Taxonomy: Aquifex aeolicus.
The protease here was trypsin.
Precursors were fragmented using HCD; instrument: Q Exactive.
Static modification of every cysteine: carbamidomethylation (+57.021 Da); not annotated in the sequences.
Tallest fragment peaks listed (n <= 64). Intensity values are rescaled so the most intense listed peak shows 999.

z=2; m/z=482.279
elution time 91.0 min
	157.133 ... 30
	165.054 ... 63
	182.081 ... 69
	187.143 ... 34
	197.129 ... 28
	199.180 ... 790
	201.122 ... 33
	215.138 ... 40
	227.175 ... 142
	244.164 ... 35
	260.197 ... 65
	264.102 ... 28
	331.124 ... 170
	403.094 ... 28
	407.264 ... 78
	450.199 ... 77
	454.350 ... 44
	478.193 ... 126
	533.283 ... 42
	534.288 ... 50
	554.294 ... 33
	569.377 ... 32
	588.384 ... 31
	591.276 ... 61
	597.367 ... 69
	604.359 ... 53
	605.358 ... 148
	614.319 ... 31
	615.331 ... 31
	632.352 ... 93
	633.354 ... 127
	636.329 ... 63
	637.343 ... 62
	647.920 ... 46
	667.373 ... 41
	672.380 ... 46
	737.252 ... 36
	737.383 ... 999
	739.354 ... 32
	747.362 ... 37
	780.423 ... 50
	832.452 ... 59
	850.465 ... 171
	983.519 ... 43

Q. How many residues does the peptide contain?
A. 8 amino acid residues.

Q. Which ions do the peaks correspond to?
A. y2 = 260.197; y3 = 407.264; y5 = 636.329; y6 = 737.383; y7 = 850.465; b2 = 227.175; y7-18 = 832.452; a2 = 199.180; int IT-28 = 187.143; int IT-18 = 197.129; int IT = 215.138; int TND = 331.124; int TNDF = 478.193

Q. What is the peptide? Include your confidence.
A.
1. LITNDFLK | 99%

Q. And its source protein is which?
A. Glutamyl-tRNA(Gln) amidotransferase subunit A (gatA, O66610), residues 377 to 384.

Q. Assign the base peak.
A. The peak at m/z 737.383 belongs to y6, i.e. the last 6 residues (TNDFLK), charge 1+.

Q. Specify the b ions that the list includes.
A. b2.